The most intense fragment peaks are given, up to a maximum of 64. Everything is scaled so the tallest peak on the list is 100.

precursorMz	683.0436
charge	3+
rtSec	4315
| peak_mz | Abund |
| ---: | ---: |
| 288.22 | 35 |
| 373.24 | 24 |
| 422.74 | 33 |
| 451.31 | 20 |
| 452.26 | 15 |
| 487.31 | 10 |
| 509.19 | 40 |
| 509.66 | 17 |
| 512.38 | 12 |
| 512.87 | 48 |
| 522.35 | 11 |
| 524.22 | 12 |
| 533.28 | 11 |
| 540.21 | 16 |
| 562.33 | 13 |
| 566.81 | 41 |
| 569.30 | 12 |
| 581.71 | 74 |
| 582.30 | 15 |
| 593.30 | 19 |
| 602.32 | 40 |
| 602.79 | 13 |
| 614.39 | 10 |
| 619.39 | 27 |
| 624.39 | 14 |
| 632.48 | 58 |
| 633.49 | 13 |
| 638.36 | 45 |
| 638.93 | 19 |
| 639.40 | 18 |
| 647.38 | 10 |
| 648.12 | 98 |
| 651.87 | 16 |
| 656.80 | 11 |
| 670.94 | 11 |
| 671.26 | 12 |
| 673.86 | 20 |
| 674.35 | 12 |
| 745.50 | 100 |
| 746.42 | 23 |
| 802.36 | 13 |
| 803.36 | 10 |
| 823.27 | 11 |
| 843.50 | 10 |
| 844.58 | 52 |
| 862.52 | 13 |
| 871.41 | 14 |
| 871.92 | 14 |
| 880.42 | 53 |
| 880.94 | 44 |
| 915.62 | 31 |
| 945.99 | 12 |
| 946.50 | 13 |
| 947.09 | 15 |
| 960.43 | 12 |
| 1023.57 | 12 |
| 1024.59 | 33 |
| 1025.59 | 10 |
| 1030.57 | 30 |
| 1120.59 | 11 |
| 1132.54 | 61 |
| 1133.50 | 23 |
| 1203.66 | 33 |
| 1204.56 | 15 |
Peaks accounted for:
- y2 +LR, 288.22
- y4 +HD, 540.21
- y5 +V, 639.40
- y6 +Y, 802.36
- y8 +GT, 960.43
- y9(2+) +G, 509.19
- y10 +D, 1132.54
- y10(2+), 566.81
- y11 +A, 1203.66
- y11(2+), 602.32
- y12(2+) +V, 651.87
- b2 +[+304.2071]-EV, 533.28
- b3 +V, 632.48
- b4 +L, 745.50
- b5 +V, 844.58
- b6 +A, 915.62
- b7 +D, 1030.57
- b13(2+), 823.27
- b14(2+) +D, 880.42
- y4-H2O, 522.35
- b3-H2O or b10-H2O(2+), 614.39
- b3+i, 633.49
- b4+i, 746.42
- y10+i, 1133.50
- y11+i, 1204.56
Best candidate: [+304.2071]-EVVLVADGGTYVHDLR
Conf.: 99%
Could also be: n/a
Modified residues: a TMTpro tag on the N-terminus
Formula: C85[13C]7H148N22[15N]2O28
Monoisotopic mass: 2046.1070 Da
Matched intensity: 48%
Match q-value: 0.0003
From protein: Uncharacterized protein (KY5_5699, A0A291QGR9)
Taxon: Streptomyces formicae
Stretches of unproven order: E1-V2, G9-T10, L15-R16

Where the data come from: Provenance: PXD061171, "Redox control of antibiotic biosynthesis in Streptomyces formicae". Sample organism: Streptomyces formicae. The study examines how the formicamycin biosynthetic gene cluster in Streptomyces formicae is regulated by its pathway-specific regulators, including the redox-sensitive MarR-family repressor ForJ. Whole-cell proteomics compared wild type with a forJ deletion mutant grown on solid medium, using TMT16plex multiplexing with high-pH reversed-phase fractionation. Recorded for this sample: material: whole-cell biomass; medium: SFM agar; time: 5 days growth. Cleavage enzyme: trypsin. These are CID spectra acquired on Orbitrap Eclipse. Fragment masses are of low resolution, good to about 0.5 m/z.